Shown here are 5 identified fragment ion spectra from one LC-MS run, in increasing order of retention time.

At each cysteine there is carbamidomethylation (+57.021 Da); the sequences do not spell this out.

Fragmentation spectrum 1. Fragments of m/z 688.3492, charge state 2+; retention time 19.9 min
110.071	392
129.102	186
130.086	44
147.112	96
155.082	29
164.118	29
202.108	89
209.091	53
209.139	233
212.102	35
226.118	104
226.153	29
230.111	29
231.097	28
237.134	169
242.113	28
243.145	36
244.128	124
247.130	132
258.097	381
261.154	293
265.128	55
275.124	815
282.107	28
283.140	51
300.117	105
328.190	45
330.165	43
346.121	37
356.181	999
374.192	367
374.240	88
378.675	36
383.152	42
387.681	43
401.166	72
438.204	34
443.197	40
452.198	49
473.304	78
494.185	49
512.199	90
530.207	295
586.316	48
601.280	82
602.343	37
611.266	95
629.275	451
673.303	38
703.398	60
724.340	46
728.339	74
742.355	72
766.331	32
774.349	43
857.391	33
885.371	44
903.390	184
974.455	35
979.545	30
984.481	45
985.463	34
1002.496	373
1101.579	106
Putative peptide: HHVPSDTEVINK
Certainty: confident, 99%
Matched intensity: 78%
Assignments:
110.07	imm H
129.10	y1-18
130.09	y1-17
147.11	y1
209.14	int(HV-28)
231.10	int(TE)
237.13	int(HV)
243.15	y2-18
244.13	y2-17
247.13	a2
261.15	y2
275.12	b2
282.11	int(PSD-18)
300.12	int(PSD)
330.17	int(TEV)
346.12	int(DTE)
356.18	b3-18
374.19	b3
374.24	y3
378.68	b7-18^2
387.68	b7^2
401.17	int(PSDT)
443.20	b8-18^2
452.20	b8^2
473.30	y4
530.21	int(PSDTE)
602.34	y5
629.28	int(PSDTEV)
673.30	b6
703.40	y6
774.35	b7
885.37	b8-18
903.39	b8
984.48	y9-18
1002.50	y9
1101.58	y10

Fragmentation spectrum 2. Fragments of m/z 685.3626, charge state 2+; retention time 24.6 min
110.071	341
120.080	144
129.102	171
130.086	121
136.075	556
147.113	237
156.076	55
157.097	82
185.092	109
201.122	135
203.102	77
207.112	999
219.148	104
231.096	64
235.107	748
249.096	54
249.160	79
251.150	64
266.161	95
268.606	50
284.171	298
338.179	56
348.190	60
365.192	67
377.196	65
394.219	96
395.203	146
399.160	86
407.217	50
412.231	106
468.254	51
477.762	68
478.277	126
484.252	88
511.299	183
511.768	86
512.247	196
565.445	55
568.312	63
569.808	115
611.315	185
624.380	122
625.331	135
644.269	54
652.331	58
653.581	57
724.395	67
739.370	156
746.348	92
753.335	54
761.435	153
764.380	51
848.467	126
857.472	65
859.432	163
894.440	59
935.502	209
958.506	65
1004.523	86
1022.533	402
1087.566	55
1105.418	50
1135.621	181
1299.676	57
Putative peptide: AYISSSHLVQHK
Certainty: confident, 99%
Matched intensity: 72%
Assignments:
110.07	imm H
129.10	y1-18
130.09	y1-17
136.08	imm Y
147.11	y1
201.12	int(IS)
207.11	a2
235.11	b2
251.15	int(HL)
266.16	y2-18
284.17	y2
338.18	int(SHL)
348.19	b3
365.19	int(VQH)
394.22	y3-18
395.20	y3-17
399.16	int(SSSH)
412.23	y3
468.25	y8^2
478.28	int(HLVQ)
511.30	y4
511.77	y9^2
568.31	y10^2
624.38	y5
746.35	b7
761.44	y6
848.47	y7
859.43	b8
935.50	y8
958.51	b9
1004.52	y9-18
1022.53	y9
1135.62	y10

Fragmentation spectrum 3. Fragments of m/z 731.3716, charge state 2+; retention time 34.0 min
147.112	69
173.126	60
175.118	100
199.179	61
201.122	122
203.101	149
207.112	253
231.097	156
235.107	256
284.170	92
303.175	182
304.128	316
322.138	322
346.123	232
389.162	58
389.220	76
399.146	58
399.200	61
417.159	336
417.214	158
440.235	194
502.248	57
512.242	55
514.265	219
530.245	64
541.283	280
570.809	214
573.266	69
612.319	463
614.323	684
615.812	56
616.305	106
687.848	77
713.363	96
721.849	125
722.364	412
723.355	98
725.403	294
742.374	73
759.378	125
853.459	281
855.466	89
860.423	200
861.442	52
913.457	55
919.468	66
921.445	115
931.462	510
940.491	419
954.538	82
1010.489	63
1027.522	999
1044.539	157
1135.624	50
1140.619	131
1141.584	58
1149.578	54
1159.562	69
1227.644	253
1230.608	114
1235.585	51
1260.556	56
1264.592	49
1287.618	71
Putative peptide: SFSISSQLATHQR
Certainty: confident, 99%
Matched intensity: 63%
Assignments:
173.13	int(SI-28)
175.12	y1
201.12	int(SI)
207.11	a2
235.11	b2
303.18	y2
304.13	b3-18
322.14	b3
417.21	b4-18
440.24	y3
514.27	y9^2
541.28	y4
570.81	y10^2
612.32	y5
614.32	y11^2
687.85	y12^2
722.36	precursor-18^2
725.40	y6
853.46	y7
940.49	y8
1010.49	y9-17
1027.52	y9
1140.62	y10
1159.56	b11
1227.64	y11
1287.62	b12
Another precursor seems to contribute: TEDAIATFNVDHK (2+, m/z 730.85): y1 147.11, b2 231.10, y2 284.17, b3 346.12, b4 417.16, b5 530.25, y6 759.38, y7 860.42, y8 931.46, y9 1044.54, y11 1230.61

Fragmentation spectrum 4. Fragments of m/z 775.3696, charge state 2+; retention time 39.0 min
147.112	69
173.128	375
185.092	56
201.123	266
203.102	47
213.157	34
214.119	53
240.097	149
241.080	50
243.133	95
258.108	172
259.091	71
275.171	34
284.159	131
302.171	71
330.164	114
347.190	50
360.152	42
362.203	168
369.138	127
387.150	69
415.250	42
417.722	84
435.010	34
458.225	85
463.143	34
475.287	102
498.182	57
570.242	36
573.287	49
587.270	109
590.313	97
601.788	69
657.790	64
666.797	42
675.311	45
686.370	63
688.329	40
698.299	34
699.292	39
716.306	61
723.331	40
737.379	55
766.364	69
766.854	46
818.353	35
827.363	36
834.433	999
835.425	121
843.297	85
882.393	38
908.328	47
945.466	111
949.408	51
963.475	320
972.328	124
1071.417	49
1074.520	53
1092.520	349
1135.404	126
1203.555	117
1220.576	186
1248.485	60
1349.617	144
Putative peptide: SLEQEEPFDLSQK
Certainty: confident, 99%
Matched intensity: 77%
Assignments:
147.11	y1
173.13	a2
201.12	b2
240.10	int(EQ-18)
241.08	int(EE-18)
243.13	int(LE)
258.11	int(EQ)
259.09	int(EE)
275.17	y2
302.17	a3
330.16	b3
360.15	int(PFD)
362.20	y3
369.14	int(EQE-18)
387.15	int(EQE)
417.72	y7^2
458.23	b4
475.29	y4
570.24	b5-17
573.29	y5-17
587.27	b5
590.31	y5
601.79	y10-18^2
666.80	y11-17^2
675.31	y11^2
688.33	int(PFDLSQ)
698.30	b6-18
716.31	b6
737.38	y6
766.36	precursor-18^2
766.85	precursor-17^2
834.43	y7
945.47	y8-18
963.48	y8
1092.52	y9
1203.56	y10-17
1220.58	y10
1349.62	y11

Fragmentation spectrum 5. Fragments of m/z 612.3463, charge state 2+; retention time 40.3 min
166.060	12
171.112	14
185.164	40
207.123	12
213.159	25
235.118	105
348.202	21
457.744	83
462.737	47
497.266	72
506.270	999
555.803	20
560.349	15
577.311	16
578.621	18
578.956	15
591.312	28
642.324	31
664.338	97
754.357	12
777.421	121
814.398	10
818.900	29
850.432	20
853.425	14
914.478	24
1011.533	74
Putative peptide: LVPHLSAPFSR
Certainty: confident, 99%
Matched intensity: 87%
Assignments:
185.16	a2
207.12	int(PH-28)
213.16	b2
235.12	int(PH)
348.20	int(PHL)
457.74	y8^2
497.27	y9-18^2
506.27	y4
555.80	y10^2
560.35	b5
577.31	y5
664.34	y6
777.42	y7
914.48	y8
1011.53	y9

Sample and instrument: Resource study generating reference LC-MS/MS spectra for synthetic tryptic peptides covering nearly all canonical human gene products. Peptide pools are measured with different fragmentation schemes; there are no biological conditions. These are HCD spectra. Source: synthetic peptides.